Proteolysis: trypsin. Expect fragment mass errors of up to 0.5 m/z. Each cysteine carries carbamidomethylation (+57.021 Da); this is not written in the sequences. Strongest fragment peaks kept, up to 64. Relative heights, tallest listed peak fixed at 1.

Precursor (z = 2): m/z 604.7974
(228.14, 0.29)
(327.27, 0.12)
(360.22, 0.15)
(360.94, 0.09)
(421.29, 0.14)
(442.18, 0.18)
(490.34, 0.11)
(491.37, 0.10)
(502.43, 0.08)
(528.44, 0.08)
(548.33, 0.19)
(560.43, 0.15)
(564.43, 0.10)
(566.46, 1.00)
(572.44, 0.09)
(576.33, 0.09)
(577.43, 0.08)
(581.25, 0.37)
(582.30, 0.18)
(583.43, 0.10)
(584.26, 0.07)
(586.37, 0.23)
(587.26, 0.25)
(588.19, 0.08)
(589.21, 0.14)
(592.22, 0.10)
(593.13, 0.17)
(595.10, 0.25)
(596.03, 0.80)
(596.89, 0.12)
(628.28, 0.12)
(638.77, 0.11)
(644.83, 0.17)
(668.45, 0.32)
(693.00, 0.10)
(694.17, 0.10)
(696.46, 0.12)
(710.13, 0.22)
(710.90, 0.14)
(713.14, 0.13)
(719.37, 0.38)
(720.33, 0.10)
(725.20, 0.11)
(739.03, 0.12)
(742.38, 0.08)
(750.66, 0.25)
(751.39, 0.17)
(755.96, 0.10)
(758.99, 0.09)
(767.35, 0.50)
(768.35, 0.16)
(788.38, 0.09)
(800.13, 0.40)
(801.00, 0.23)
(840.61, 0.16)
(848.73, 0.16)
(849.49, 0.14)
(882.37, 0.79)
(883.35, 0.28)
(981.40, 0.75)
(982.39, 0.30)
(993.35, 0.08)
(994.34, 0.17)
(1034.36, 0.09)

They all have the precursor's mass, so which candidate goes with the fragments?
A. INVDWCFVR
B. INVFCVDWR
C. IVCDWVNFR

A
Count of matched b and y ions: 13 for A, 10 for B and 3 for C.

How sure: 0.99
Peaks accounted for: 228.14 is b2 | 327.27 is b3 | 421.29 is y3 | 442.18 is b4 | 548.33 is y8^2 | 581.25 is y4 | 582.30 is y4 isotope | 596.03 is prec-H2O^2 | 628.28 is b5 | 767.35 is y5 | 768.35 is y5 isotope | 788.38 is b6 | 882.37 is y6 | 883.35 is y6 isotope | 981.40 is y7 | 982.39 is y7 isotope | 1034.36 is b8